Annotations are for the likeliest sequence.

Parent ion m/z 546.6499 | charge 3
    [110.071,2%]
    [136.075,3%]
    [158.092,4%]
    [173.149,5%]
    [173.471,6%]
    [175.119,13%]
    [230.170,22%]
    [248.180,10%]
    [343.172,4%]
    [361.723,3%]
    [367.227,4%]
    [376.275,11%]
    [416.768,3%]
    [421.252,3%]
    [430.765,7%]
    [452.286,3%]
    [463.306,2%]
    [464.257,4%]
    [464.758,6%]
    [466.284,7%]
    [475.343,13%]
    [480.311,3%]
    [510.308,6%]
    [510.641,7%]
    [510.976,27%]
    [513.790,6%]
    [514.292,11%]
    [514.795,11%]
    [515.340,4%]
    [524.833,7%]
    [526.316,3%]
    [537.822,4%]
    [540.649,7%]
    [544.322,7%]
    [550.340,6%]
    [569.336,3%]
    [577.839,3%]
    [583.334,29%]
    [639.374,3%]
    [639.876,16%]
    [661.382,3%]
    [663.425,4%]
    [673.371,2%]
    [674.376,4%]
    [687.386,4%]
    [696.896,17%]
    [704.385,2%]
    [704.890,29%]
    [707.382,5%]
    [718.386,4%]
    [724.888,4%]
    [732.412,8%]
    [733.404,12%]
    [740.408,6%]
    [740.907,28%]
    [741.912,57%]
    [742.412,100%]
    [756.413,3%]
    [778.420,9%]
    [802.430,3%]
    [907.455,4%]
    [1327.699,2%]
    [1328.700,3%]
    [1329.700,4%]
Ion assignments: y1 175.119, y5 544.322, y6 707.382, y7 778.420, b3 2+ 430.765, b4 2+ 466.284, b6 2+ 583.334, b7 2+ 639.876, b8 2+ 696.896, b9 2+ 732.412, y1-NH3 158.092, y3-NH3 343.172, precursor-H2O 3+ 540.649, Imm-Y 136.075, whole tag 230.170
Interpretation: [+229.1629]-SK[+229.1629]E[+57.0215]AYAINAR (confidence 70%) / none of these (confidence 30%)
Precursor neutral mass: 1636.928 Da

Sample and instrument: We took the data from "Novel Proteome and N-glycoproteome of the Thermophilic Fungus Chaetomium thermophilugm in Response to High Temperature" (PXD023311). In terms of species, the sample is from Thermochaetoides thermophila. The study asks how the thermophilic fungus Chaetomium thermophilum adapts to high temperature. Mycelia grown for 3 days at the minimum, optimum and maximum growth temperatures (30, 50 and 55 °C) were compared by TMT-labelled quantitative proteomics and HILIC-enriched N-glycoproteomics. Sample conditions: strain: CGMCC 3.17990; material: mycelium; medium: CCM medium; time: 3 days growth; temperature: 30, 50 and 55 °C mixed in one TMT set; fraction: 13. Proteins were digested with trypsin. MS2 spectra: HCD, acquired on Q Exactive Plus.